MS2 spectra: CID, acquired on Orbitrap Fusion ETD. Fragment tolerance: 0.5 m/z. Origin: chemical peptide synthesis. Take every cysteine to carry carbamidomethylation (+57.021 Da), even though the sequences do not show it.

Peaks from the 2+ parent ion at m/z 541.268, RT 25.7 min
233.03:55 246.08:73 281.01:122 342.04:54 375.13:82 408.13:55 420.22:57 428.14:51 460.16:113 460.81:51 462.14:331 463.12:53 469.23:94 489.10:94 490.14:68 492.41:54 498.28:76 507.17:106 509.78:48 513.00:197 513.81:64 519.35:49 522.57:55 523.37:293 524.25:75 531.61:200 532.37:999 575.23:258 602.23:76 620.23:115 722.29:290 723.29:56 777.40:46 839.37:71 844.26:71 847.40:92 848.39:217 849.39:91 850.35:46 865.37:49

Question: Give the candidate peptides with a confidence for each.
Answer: SGSQFLSEAR (0.99)

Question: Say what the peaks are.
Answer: 246.08 [y2], 375.13 [y3], 462.14 [y4], 575.23 [y5], 722.29 [y6], 469.23 [y8^2], 507.17 [b5], 620.23 [b6], 460.16 [y8-18^2], 342.04 [b4-18], 489.10 [b5-18], 602.23 [b6-18], 532.37 [parent-18^2], 463.12 [y4 iso1], 723.29 [y6 iso1]